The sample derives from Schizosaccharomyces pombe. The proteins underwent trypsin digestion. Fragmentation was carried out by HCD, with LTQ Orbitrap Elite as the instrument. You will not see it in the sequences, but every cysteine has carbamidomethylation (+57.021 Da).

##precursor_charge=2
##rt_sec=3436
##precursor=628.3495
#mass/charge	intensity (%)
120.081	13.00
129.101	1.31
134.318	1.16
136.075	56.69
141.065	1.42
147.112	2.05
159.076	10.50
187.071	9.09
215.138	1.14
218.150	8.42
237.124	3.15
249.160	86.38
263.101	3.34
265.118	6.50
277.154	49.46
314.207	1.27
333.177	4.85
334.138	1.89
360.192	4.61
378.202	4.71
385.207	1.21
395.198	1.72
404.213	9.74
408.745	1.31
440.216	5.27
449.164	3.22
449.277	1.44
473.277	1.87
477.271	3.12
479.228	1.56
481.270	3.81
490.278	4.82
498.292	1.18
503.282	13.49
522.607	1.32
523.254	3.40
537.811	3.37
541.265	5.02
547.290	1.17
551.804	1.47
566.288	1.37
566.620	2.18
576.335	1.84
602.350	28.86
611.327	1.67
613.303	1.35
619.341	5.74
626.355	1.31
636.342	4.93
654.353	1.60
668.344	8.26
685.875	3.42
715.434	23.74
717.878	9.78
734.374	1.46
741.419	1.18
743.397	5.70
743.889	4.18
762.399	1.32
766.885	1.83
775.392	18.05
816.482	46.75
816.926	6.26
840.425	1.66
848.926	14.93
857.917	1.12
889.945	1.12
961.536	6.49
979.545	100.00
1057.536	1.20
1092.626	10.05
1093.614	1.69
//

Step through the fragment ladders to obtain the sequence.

Precursor m/z = 628.3495, charge = 2+, neutral mass = 1254.684 Da.

Start at 19.018 (water plus a proton) and follow the y series from the C-terminus:
y1 147.112: +128.094 = K
y2 218.150: +71.038 = A
y3 333.177: +115.027 = D
y4 404.213: +71.036 = A
y5 503.282: +99.069 = V
y6 602.350: +99.068 = V
y7 715.434: +113.084 = L/I
y8 816.482: +101.048 = T
y9 979.545: +163.063 = Y
y10 1092.626: +113.081 = L/I
How far from the last y ion to MH+? 163.07 = Y

b ions, from the N-terminus, starting at a proton (1.007):
b2 277.154: +276.147 = possibly L/I + Y
b3 440.216: +163.062 = Y
b4 541.265: +101.049 = T
b5 654.353: +113.088 = L/I

The assignment is YLYTLVVADAK, and calculation gives its mass as 1254.686 Da. The mass differences alone cannot distinguish L from I.

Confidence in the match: secure
Peaks accounted for:
129.101 y1-H2O
136.075 immonium Y
147.112 y1
159.076 int AD-CO
187.071 int AD
215.138 int TL
218.150 y2
237.124 int YT-CO
249.160 a2
265.118 int YT
277.154 b2
314.207 int TLV
333.177 y3
360.192 int LYT-H2O
378.202 int LYT
385.207 int VVAD
404.213 y4
408.745 y8 2+
440.216 b3
477.271 int YTLV
481.270 y9-H2O 2+
490.278 y9 2+
503.282 y5
523.254 b4-H2O
537.811 y10-H2O 2+
541.265 b4
602.350 y6
619.341 parent-H2O 2+
626.355 a5
636.342 b5-H2O
654.353 b5
715.434 y7
816.482 y8
961.536 y9-H2O
979.545 y9
1092.626 y10